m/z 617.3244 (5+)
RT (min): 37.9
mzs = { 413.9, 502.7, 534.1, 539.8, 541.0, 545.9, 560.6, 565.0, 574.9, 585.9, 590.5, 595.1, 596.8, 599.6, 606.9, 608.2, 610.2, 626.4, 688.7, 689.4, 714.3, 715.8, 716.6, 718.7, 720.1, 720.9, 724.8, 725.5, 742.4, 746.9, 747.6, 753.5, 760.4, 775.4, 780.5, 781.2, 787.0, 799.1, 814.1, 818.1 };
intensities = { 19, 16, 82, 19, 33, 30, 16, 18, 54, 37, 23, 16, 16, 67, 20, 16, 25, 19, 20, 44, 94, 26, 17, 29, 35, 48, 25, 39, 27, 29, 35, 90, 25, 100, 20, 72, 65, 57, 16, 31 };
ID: VIKGVEVTVGHEQEEGGKWPYAGTAEAIK (confidence 0.90)
Mods: none
Formula: C138H216N36O44
Mass error: +2.8 ppm
Matched intensity: 43%
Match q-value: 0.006
Observed mass: 3081.586 Da
Order not shown by the fragments: V1-E6, V9-H11, E12-E14, G16-P20, G23-K29
Peak identities:
413.9,b_8²⁺
545.9,b_15³⁺
560.6,b_11²⁺
626.4,b_6
689.4,y_7
720.9,b_20³⁺
724.8,y_14²⁺
725.5,b_7
742.4,y_8-H2O
753.5,b_14²⁺
760.4,y_8
775.4,b_21³⁺
787.0,y_22³⁺
799.1,b_22³⁺
818.1,b_15²⁺ or b_23³⁺

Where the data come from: Sample: Mus musculus. Experimental condition: strain: C57BL/6J; material: heart left ventricle mitochondria; genotype: Gatd3a FLAG knock-in (homozygous); extract: anti-FLAG co-immunoprecipitation of GATD3A. Proteolysis was carried out with trypsin. MS/MS on Orbitrap Fusion Lumos, fragmentation by CID. Expect fragment mass errors of up to 0.5 m/z.